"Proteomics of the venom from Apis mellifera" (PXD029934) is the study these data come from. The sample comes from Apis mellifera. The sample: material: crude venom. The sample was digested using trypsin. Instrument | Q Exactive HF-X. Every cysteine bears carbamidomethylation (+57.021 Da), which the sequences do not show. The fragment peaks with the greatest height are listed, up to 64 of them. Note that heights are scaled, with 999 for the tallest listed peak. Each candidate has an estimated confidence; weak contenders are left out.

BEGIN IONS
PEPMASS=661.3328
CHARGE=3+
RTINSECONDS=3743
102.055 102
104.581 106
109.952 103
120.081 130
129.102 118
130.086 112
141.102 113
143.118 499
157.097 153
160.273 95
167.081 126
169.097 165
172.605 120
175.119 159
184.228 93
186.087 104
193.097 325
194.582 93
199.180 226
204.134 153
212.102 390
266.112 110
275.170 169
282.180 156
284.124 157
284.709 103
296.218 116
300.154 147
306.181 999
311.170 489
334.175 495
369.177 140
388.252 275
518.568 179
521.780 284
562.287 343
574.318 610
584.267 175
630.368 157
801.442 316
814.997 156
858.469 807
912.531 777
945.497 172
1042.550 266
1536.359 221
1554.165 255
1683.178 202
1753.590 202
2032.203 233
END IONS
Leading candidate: no reliable match
Measured neutral mass: 1980.977 Da